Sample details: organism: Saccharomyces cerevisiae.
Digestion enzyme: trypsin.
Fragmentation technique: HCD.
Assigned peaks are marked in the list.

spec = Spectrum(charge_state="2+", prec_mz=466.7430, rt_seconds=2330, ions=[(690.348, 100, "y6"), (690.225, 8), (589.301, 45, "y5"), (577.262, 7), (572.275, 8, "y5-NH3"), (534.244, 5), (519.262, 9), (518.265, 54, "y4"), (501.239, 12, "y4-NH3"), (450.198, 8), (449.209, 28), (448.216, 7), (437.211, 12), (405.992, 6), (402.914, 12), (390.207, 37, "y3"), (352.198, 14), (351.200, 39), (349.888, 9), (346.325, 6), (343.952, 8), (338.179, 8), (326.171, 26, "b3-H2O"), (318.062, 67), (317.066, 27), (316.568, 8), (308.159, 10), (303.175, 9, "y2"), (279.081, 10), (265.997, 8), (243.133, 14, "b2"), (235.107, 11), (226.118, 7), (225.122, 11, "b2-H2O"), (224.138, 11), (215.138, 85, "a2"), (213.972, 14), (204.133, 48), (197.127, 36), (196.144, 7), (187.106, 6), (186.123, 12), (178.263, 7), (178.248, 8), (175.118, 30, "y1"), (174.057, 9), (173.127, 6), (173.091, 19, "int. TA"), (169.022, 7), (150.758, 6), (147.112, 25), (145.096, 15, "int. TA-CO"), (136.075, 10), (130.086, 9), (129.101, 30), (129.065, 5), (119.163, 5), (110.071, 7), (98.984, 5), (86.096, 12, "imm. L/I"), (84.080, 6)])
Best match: EITAQSQR 0.99
Modifications: none | Molecular formula: C37H65N13O15 | Precursor mass error: -0.9 ppm | Backbone bonds with an ion: 6 of 7 | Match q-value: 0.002 | Neutral mass: 931.471 Da